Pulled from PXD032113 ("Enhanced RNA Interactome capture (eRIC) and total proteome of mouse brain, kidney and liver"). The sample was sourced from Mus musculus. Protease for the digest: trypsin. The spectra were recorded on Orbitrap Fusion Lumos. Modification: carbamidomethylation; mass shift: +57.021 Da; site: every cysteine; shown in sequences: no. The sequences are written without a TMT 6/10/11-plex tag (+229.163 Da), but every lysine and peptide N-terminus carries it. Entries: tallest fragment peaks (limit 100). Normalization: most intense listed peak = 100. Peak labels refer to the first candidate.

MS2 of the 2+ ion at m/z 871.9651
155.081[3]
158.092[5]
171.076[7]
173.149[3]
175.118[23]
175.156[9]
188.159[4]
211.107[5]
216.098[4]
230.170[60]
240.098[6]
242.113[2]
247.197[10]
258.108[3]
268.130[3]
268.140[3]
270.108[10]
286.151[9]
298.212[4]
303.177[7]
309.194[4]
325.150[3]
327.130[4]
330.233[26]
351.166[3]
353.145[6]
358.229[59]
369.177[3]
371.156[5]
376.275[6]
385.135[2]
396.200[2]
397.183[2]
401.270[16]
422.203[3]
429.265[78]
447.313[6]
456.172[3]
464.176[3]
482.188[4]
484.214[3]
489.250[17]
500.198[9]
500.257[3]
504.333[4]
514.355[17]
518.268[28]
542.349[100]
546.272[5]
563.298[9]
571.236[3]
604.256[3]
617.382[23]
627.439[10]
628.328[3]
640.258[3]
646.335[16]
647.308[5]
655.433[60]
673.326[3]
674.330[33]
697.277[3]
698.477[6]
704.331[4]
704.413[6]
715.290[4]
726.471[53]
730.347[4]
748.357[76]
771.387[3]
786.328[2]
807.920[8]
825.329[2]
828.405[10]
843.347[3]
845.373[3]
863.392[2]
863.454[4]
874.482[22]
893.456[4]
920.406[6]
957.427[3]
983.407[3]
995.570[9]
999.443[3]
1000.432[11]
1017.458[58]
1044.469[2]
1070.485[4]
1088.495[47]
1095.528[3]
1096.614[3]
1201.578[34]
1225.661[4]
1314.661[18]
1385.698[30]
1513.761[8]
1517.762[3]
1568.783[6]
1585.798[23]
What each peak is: 175.118 = y1 +R, 303.177 = y2 +Q, 518.268 = y4 +SQ, 647.308 = y5 +E, 748.357 = y6 +T, 863.392 = y7 +D, 920.406 = y8 +G, 1017.458 = y9 +P, 1088.495 = y10 +A, 1201.578 = y11 +I, 1314.661 = y12 +L, 1385.698 = y13 +A, 358.229 = b1 +Q, 429.265 = b2 +A, 542.349 = b3 +L, 655.433 = b4 +I, 726.471 = b5 +A, 995.570 = b8 +PGD, 1096.614 = b9 +T, 1225.661 = b10 +E, 158.092 = y1-17, 286.151 = y2-17, 500.257 = y4-18, 730.347 = y6-18, 845.373 = y7-18, 999.443 = y9-18, 1000.432 = y9-17, 1070.485 = y10-18, 330.233 = a1, 401.270 = a2, 514.355 = a3, 627.439 = a4, 698.477 = a5, 863.454 = prec-17^2, 155.081 = internal PG, 216.098 = internal SQ, 270.108 = internal PGD, 298.212 = internal ALI, 371.156 = internal PGDT, 500.198 = internal PGDTE, 230.170 = intact tag
Possible sequences:
- QALIAPGDTESQQR | 0.99
PTMs: only the fixed ones | Formula: C70[13C]4H124N21[15N]O26 | Calculated monoisotopic mass: 1741.9162 Da | Precursor mass error: -0.3 ppm | Neutral mass: 1741.916 Da